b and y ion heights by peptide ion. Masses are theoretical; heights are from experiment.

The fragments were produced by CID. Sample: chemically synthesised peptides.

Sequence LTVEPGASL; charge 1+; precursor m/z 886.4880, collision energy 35
(443.250; 2) [b4]
(444.245; 100) [y5]
(573.288; 8) [y6]
(597.324; 2) [b6]
(668.361; 22) [b7]
(672.356; 2) [y7]
(755.393; 20) [b8]

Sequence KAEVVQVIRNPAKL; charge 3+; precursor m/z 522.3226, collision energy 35
(200.139; 2) [b2]
(260.197; 8) [y2]
(328.192; 1) [b6^2+]
(406.261; 2) [y7^2+]
(428.287; 4) [y4]
(455.795; 3) [y8^2+]
(512.319; 4) [b9^2+]
(527.319; 3) [b5]
(542.330; 1) [y5]
(569.341; 28) [b10^2+]
(617.867; 4) [b11^2+]
(618.893; 7) [y11^2+]
(653.385; 64) [b12^2+]
(655.377; 4) [b6]
(683.414; 21) [y12^2+]
(698.431; 2) [y6]
(717.433; 25) [b13^2+]
(718.933; 100) [y13^2+]
(754.446; 3) [b7]
(811.515; 3) [y7]
(910.583; 1) [y8]

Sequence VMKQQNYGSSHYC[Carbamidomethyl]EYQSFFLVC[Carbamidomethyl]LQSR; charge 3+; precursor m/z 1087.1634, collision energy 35
(390.210; 8) [y3]
(475.232; 1) [b8^2+]
(487.270; 7) [b4]
(503.294; 13) [y4]
(585.310; 1) [y9^2+]
(615.328; 4) [b5]
(628.826; 2) [y10^2+]
(630.793; 3) [b11^2+]
(663.324; 100) [y5]
(692.856; 1) [y11^2+]
(712.325; 11) [b12^2+]
(729.371; 7) [b6]
(762.393; 87) [y6]
(774.387; 2) [y12^2+]
(792.340; 8) [b13^2+]
(856.861; 22) [b14^2+]
(875.477; 81) [y7]
(892.435; 12) [b7]
(918.924; 2) [y14^2+]
(938.393; 37) [b15^2+]
(949.456; 8) [b8]
(1000.456; 8) [y15^2+]
(1002.422; 75) [b16^2+]
(1022.545; 94) [y8]
(1036.488; 10) [b9]
(1045.938; 37) [b17^2+]
(1068.985; 10) [y16^2+]
(1112.501; 12) [y17^2+]
(1119.473; 42) [b18^2+]
(1123.520; 6) [b10]
(1156.017; 10) [y18^2+]
(1169.614; 48) [y9]
(1184.528; 44) [y19^2+]
(1193.007; 67) [b19^2+]
(1249.549; 71) [b20^2+]
(1256.646; 83) [y10]
(1260.579; 16) [b11]
(1266.060; 24) [y20^2+]
(1299.083; 96) [b21^2+]
(1323.081; 30) [y21^2+]
(1379.098; 34) [b22^2+]
(1384.704; 36) [y11]
(1387.110; 16) [y22^2+]
(1423.642; 8) [b12]
(1435.640; 10) [b23^2+]
(1451.140; 28) [y23^2+]
(1499.670; 17) [b24^2+]
(1515.187; 19) [y24^2+]
(1543.186; 2) [b25^2+]
(1547.767; 22) [y12]
(1583.673; 2) [b13]
(1676.810; 9) [y13]
(1712.716; 4) [b14]
(1836.841; 13) [y14]
(1875.779; 4) [b15]

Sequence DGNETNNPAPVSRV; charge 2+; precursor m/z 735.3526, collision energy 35
(274.187; 3) [y2]
(361.219; 23) [y3]
(416.141; 4) [b4]
(460.288; 3) [y4]
(517.189; 7) [b5]
(557.341; 100) [y5]
(592.307; 4) [y11^2+]
(628.378; 15) [y6]
(631.232; 8) [b6]
(649.328; 4) [y12^2+]
(676.813; 16) [b13^2+]
(677.839; 5) [y13^2+]
(725.430; 52) [y7]
(745.275; 6) [b7]
(839.473; 18) [y8]
(842.328; 1) [b8]
(913.365; 19) [b9]
(953.516; 9) [y9]
(1010.417; 1) [b10]
(1054.564; 15) [y10]
(1109.486; 13) [b11]
(1183.607; 2) [y11]
(1196.518; 2) [b12]

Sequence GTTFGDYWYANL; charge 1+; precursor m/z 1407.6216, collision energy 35
(579.241; 6) [b6]
(666.325; 35) [y5]
(742.304; 14) [b7]
(829.388; 22) [y6]
(928.384; 82) [b8]
(944.415; 2) [y7]
(1001.436; 6) [y8]
(1091.447; 100) [b9]
(1148.505; 22) [y9]
(1162.484; 100) [b10]
(1249.552; 45) [y10]
(1276.527; 78) [b11]
(1350.600; 4) [y11]

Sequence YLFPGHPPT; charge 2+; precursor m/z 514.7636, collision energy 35
(277.155; 57) [b2]
(303.156; 2) [y6^2+]
(314.171; 9) [y3]
(376.690; 46) [y7^2+]
(424.223; 46) [b3]
(455.235; 1) [b8^2+]
(508.251; 2) [y5]
(605.304; 100) [y6]
(715.356; 4) [b6]
(752.373; 87) [y7]
(865.457; 1) [y8]

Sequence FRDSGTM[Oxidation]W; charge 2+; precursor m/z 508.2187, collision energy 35
(205.097; 32) [y1]
(304.177; 4) [b2]
(352.133; 16) [y2]
(406.174; 14) [b7^2+]
(419.204; 3) [b3]
(434.685; 2) [y7^2+]
(453.180; 4) [y3]
(563.257; 4) [b5]
(597.234; 2) [y5]
(664.305; 19) [b6]
(712.261; 4) [y6]
(811.340; 100) [b7]

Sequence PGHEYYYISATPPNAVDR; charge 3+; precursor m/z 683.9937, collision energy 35
(290.146; 2) [y2]
(336.177; 2) [y6^2+]
(384.704; 48) [y7^2+]
(389.214; 1) [y3]
(435.227; 8) [y8^2+]
(455.690; 4) [b7^2+]
(460.251; 3) [y4]
(470.746; 3) [y9^2+]
(512.232; 9) [b8^2+]
(514.262; 2) [y10^2+]
(555.748; 11) [b9^2+]
(570.804; 6) [y11^2+]
(584.246; 2) [b5]
(591.267; 32) [b10^2+]
(641.791; 73) [b11^2+]
(652.336; 10) [y12^2+]
(671.347; 42) [y6]
(733.867; 2) [y13^2+]
(738.843; 1) [b13^2+]
(747.310; 3) [b6]
(768.400; 100) [y7]
(795.865; 6) [b14^2+]
(831.383; 3) [b15^2+]
(869.448; 26) [y8]
(880.918; 4) [b16^2+]
(910.373; 11) [b7]
(938.431; 1) [b17^2+]
(940.485; 4) [y9]
(1023.457; 10) [b8]
(1027.517; 7) [y10]
(1110.489; 2) [b9]
(1140.601; 1) [y11]
(1181.526; 4) [b10]
(1282.574; 15) [b11]

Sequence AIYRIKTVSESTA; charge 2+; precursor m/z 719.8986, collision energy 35
(278.135; 6) [y3]
(348.192; 2) [b3]
(373.240; 2) [b6^2+]
(407.177; 4) [y4]
(468.256; 7) [y9^2+]
(473.298; 15) [b8^2+]
(494.209; 24) [y5]
(504.293; 28) [b4]
(516.814; 13) [b9^2+]
(546.306; 4) [y10^2+]
(581.335; 37) [b10^2+]
(593.278; 13) [y6]
(617.377; 54) [b5]
(624.851; 24) [b11^2+]
(627.838; 20) [y11^2+]
(675.375; 87) [b12^2+]
(684.380; 46) [y12^2+]
(694.325; 20) [y7]
(745.472; 98) [b6]
(822.420; 13) [y8]
(846.520; 24) [b7]
(935.504; 9) [y9]
(945.588; 100) [b8]
(1032.620; 19) [b9]
(1091.605; 6) [y10]
(1161.663; 19) [b10]
(1248.695; 6) [b11]
(1254.669; 4) [y11]